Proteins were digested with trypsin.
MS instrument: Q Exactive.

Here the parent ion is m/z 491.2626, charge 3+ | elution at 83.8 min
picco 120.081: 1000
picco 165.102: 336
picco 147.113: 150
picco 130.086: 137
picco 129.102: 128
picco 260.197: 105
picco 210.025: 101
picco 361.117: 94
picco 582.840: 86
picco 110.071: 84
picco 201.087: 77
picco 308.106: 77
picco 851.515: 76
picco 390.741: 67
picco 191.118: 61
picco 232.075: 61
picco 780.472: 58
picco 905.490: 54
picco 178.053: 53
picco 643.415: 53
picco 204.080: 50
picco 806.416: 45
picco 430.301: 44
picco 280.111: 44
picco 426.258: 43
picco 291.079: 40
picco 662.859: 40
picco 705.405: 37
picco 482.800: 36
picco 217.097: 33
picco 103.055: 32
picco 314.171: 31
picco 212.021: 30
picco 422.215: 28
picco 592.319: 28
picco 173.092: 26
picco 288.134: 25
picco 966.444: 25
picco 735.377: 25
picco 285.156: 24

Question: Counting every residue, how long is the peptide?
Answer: Length: 13 residues.

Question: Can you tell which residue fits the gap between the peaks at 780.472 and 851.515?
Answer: The gap equals 71.043 and corresponds to alanine (A), which has a residue mass of 71.037.

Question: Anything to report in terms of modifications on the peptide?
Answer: Yes, the peptide has carbamidomethylation on C2.

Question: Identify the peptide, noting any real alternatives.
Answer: FC[Carbamidomethyl]AEIAHNVAVLK
Estimated probability: 0.99

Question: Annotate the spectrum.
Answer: 110.071: Imm-H | 120.081: Imm-F | 129.102: y1-H2O+ | 130.086: y1-NH3+ | 147.113: y1+ | 173.092: internal-AE-CO | 201.087: internal-AE | 204.080: internal-C[Carbamidomethyl]A-CO | 232.075: internal-C[Carbamidomethyl]A | 260.197: y2+ | 280.111: a2+ | 285.156: internal-NVA | 308.106: b2+ | 314.171: internal-AEI | 361.117: internal-C[Carbamidomethyl]AE | 390.741: y7++ | 422.215: internal-AHNV | 426.258: y8++ | 430.301: y4+ | 482.800: y9++ | 582.840: y11++ | 643.415: y6+ | 662.859: y12++ | 780.472: y7+ | 851.515: y8+

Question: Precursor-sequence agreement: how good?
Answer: m/z calculated: 491.2624. Resulting error: +0.4 ppm.